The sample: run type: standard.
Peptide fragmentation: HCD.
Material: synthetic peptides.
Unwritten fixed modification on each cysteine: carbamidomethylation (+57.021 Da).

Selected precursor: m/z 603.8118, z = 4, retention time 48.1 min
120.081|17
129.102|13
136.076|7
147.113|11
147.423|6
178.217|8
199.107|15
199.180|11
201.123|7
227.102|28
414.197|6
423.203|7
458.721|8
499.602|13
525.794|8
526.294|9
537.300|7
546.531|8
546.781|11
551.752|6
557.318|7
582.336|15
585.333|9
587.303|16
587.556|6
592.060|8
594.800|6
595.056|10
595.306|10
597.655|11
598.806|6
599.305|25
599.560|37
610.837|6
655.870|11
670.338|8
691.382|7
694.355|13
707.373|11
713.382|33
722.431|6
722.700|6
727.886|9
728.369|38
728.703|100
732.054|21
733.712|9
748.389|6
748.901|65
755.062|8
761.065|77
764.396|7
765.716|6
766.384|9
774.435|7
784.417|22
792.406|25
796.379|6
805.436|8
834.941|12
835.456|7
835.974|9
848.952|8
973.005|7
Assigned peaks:
* 147.113 = y(1)
* 525.794 = y(10) 2+
* 582.336 = y(11) 2+
* 655.870 = y(12) 2+
* 713.382 = y(13) 2+
* 748.901 = y(14) 2+
* 499.602 = y(14) 3+
* 784.417 = y(15) 2+
* 834.941 = y(16) 2+
* 694.355 = y(19) 3+
* 732.054 = y(20) 3+
* 761.065 = y(21) 3+
* 423.203 = b(7) 2+
* 458.721 = b(8) 2+
* 551.752 = b(10) 2+
* 129.102 = y(1)-H2O
* 414.197 = b(7)-H2O 2+
* 599.305 = p-H2O 4+
* 599.560 = p-NH3 4+
* 201.123 = internal SI
* 120.081 = Imm-F
* 526.294 = y(10) 2+ isotope
Plausible peptides:
1) MSIHFQTAADFIHRALSQPGGK (99%)
Mods: none | Calculated mass: 2411.2168 Da | Explained intensity: 46% | Cleavages seen: 11 of 21 | Neutral mass: 2411.218 Da | Residues whose order the peaks leave open: H4-Q6, H13-G21